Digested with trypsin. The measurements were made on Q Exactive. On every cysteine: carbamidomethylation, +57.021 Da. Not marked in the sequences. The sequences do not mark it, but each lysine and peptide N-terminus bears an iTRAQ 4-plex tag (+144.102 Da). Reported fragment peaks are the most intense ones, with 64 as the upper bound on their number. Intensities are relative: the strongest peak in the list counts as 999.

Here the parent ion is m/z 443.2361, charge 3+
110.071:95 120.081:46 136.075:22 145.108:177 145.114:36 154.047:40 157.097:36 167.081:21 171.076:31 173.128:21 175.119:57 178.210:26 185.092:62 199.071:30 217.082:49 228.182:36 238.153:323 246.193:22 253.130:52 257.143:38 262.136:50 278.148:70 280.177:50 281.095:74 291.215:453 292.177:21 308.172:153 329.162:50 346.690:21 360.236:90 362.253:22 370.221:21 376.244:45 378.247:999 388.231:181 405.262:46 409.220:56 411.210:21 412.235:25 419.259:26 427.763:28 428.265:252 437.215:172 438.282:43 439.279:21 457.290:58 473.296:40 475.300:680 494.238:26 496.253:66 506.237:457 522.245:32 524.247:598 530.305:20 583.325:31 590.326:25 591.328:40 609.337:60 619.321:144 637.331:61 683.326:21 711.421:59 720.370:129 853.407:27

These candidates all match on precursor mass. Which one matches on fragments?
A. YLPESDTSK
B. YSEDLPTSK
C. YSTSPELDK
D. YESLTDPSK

D, sequence YESLTDPSK.

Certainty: confident
Annotated peaks: imm Y = 136.075; cleaved tag = 145.108; int PS-28 = 157.097; int PS-18 = 167.081; int PS = 185.092; int ES-18 = 199.071; int ES = 217.082; y3^2 = 238.153; a1 = 280.177; y1 = 291.215; b1 = 308.172; y2-18 = 360.236; y2 = 378.247; a2 = 409.220; b2 = 437.215; y3-18 = 457.290; y3 = 475.300; a3 = 496.253; b3-18 = 506.237; b3 = 524.247; y4 = 590.326; a4 = 609.337; b4-18 = 619.321; b4 = 637.331; b5-18 = 720.370; b6 = 853.407